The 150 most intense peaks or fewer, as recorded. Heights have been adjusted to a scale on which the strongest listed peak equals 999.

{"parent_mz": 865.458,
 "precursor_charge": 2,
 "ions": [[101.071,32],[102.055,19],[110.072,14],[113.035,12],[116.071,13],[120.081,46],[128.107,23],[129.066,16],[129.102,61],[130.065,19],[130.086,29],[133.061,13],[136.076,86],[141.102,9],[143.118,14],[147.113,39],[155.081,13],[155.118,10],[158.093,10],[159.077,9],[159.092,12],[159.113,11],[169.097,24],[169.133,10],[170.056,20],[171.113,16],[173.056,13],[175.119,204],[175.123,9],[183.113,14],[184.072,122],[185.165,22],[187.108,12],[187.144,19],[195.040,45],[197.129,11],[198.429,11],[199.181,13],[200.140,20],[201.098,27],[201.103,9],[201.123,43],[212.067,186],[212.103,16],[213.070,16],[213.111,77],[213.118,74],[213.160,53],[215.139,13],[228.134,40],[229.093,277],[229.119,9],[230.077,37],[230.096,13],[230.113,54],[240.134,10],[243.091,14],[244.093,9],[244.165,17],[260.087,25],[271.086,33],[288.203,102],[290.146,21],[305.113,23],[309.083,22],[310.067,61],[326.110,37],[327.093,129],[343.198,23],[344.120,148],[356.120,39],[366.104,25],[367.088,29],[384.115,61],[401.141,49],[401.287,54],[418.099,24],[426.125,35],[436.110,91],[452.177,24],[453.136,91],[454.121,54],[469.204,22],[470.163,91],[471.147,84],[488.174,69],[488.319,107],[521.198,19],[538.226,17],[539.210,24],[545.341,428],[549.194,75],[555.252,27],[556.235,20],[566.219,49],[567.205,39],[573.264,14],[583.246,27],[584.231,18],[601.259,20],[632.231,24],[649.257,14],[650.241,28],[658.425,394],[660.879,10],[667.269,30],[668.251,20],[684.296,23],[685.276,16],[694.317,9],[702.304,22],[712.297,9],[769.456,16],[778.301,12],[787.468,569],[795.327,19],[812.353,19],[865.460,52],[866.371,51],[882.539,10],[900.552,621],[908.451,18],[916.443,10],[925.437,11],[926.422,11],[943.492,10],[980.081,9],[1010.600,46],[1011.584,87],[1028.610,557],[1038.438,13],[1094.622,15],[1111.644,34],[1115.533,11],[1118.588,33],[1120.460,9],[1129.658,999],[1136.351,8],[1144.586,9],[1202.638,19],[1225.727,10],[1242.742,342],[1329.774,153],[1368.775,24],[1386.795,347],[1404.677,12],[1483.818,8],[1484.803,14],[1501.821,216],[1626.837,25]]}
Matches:
1. NNDGSLTQLELGSLLR (almost certain, 99%)
Theoretical neutral mass: 1728.9006 Da
Explained intensity: 75%
Backbone bonds with an ion: 14 of 15
Neutral mass: 1728.901 Da
Order taken from the database: none
Fragment assignments: y10 = 1129.658; y8 = 900.552; y7 = 787.468; y9 = 1028.610; y5 = 545.341; y6 = 658.425; y13 = 1386.795; y11 = 1242.742; b2 = 229.093; y14 = 1501.821; y1 = 175.119; b2-17 = 212.067; y12 = 1329.774; b3 = 344.120; b3-17 = 327.093; y4 = 488.319; y2 = 288.203; b5-18 = 470.163; y9-17 = 1011.584; b5-17 = 471.147; b5 = 488.174; b4-17 = 384.115; y3 = 401.287; TQ internal = 230.113; p^2+ = 865.460; b4 = 401.141; y9-18 = 1010.600; SL internal = 201.123; ND internal = 230.077; b3-18 = 326.110; y10-18 = 1111.644; immonium Q = 101.071; a2 = 201.098; b6-18 = 583.246; DGS internal = 260.087; y13-18 = 1368.775; LTQ internal = 343.198; b7-18 = 684.296; b7 = 702.304; b6 = 601.259; b8-18 = 812.353; LT-28 internal = 187.144; immonium E = 102.055; b6-17 = 584.231; y7-18 = 769.456; LG internal = 171.113; b7-17 = 685.276; TQ-18 internal = 212.103; b2-17 M+1 = 213.070; a6 = 573.264; SL-18 internal = 183.113; y14-17 = 1484.803; LG-28 internal = 143.118; LT internal = 215.139; DG internal = 173.056; b2 M+1 = 230.096; LT-18 internal = 197.129; b9-18 = 925.437; b9-17 = 926.422; y8-18 = 882.539; y1-17 = 158.093; y14-18 = 1483.818

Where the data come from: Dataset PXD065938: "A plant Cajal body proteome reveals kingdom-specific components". Sample source (organism): Nicotiana benthamiana. Sample conditions: material: leaf; extract: streptavidin-enriched biotinylated proteins; treatment: biotin labelling; method: Q Exactive HF, top7; pooled peak list. The enzyme used for digestion was trypsin. Charge deconvolution was applied to those fragments whose charge was readable.